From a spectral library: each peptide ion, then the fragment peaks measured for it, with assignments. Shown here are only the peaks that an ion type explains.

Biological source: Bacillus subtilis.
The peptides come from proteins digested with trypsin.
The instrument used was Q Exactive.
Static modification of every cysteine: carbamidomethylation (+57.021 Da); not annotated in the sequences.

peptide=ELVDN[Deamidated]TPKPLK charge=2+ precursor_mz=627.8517
215.138 | 100% <a2>; 129.102 | 67% <y1-H2O>; 243.134 | 60% <b2>; 913.502 | 60% <y8>; 1012.548 | 51% <y9>; 147.113 | 42% <y1>; 357.245 | 36% <y3>; 130.086 | 35% <y1-NH3>; 618.843 | 34% <p-H2O²⁺>; 582.390 | 30% <y5>;
798.461 | 24% <y7>; 683.438 | 22% <y6>; 506.782 | 18% <y9²⁺>; 324.190 | 9% <b3-H2O>; 102.055 | 8% <a1>; 215.102 | 8% <internal VD>; 896.474 | 7% <y8-NH3>; 457.245 | 7% <y8²⁺>; 187.107 | 5% <internal VD-CO>; 448.244 | 5% <y8-H2O²⁺>;
330.128 | 4% <internal VDN[Deamidated]>; 225.123 | 4% <b2-H2O>
Probability: 0.99